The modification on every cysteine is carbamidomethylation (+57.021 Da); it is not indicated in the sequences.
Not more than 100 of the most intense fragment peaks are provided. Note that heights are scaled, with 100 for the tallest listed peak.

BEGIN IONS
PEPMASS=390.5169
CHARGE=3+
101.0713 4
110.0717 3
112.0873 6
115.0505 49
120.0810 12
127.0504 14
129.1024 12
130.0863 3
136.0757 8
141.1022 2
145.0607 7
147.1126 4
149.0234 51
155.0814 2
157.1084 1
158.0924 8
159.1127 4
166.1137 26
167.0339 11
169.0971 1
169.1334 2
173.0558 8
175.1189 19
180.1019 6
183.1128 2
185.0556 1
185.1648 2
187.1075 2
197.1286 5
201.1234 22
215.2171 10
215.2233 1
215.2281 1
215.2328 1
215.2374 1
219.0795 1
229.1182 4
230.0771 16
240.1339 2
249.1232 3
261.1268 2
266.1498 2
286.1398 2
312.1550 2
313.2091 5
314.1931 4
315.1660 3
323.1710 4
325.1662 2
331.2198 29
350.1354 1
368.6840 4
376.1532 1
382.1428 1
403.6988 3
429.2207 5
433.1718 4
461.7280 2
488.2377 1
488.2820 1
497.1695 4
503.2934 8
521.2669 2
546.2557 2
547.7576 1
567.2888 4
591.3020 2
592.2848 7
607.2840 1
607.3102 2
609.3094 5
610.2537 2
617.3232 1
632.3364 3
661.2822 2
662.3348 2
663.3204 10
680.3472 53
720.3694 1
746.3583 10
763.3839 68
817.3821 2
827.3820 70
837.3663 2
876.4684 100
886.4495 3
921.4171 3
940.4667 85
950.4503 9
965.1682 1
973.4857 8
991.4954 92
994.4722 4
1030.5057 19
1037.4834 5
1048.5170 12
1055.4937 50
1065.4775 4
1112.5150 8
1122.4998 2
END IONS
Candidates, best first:
- GGDLM(+15.99)AYDRR (confidence 0.99)
Elemental formula: C47H76N16O17S
Calculated monoisotopic mass: 1168.5295 Da
Precursor mass error: -0.5 ppm
Matched intensity: 74%
Bond coverage: 8 of 9
Protein match: Heterogeneous nuclear ribonucleoprotein K (HNRNPK, P61978)
Residues: 317-326
Species: Homo sapiens
Stretches of unproven order: Y7-D8
What each peak is:
876.4684 y7-CH4SO
991.4954 y8-CH4SO
940.4667 y7
827.3820 y6
763.3839 y6-CH4SO
680.3472 y5
1055.4937 y8
115.0505 b2
331.2198 y2
166.1137 y2 2+
201.1234 internal-DL-CO
175.1189 y1
230.0771 b3
1048.5170 y9-CH4SO
663.3204 y5-NH3
1112.5150 y9
173.0558 internal-GD
136.0757 Imm-Y
158.0924 y1-NH3
145.0607 internal-GD-CO
592.2848 y4-NH3
112.0873 Imm-R-NH3
1037.4834 y8-H2O
609.3094 y4
313.2091 y2-H2O
429.2207 y3-NH3
229.1182 internal-DL
497.1695 internal-M(+15.99)AYD
433.1718 internal-GDLM(+15.99)
314.1931 y2-NH3
461.7280 y7-H2O 2+
261.1268 internal-LM(+15.99)
662.3348 y5-H2O
286.1398 internal-GDL
591.3020 y4-H2O
376.1532 internal-DLM(+15.99)
219.0795 internal-M(+15.99)A
350.1354 internal-AYD
547.7576 y9-H2O 2+
382.1428 internal-M(+15.99)AY
157.1084 y1-H2O

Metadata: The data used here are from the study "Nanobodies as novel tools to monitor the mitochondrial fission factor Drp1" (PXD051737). Sample species: Homo sapiens. Conditions of this sample: strain: HEK293; material: cell lysate pull-down (bound fraction); extract: nanotrap immunoprecipitation. Digestion protease: trypsin. The mass spectrometer used for acquisition was Q Exactive HF. Fragment m/z values are singly charged equivalents where a charge could be assigned, and as recorded otherwise.